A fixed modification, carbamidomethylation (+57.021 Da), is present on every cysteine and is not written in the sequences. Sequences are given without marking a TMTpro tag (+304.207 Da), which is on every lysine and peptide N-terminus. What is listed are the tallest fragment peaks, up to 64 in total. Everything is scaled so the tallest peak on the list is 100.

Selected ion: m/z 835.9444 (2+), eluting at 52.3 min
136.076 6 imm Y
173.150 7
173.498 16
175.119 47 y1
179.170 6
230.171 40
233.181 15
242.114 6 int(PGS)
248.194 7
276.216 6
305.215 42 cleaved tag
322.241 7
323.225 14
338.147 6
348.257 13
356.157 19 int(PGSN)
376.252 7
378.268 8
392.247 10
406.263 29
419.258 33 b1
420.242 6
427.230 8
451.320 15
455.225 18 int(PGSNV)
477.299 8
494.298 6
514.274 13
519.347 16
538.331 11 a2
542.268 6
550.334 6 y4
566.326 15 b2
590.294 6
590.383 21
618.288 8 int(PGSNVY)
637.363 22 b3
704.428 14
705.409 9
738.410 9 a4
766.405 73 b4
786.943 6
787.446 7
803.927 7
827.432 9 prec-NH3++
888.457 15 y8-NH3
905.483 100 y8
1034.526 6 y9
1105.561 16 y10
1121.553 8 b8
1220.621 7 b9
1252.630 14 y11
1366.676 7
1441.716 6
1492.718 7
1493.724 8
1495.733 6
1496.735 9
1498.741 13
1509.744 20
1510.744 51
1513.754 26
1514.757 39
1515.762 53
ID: NFAEPGSNVYLR (prob. 99%)
Formula: C69[13C]7H116N18[15N]2O22
Theoretical neutral mass: 1669.8749 Da
Error: -0.4 ppm
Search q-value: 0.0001
Protein: Glycogen debranching enzyme (Agl, A6HVA9)
Location: 470-481

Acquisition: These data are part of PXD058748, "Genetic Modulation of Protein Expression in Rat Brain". Species of origin: Rattus norvegicus. Experimental condition: material: whole brain. Digest: trypsin. Instrument: Orbitrap Fusion; fragmentation: HCD.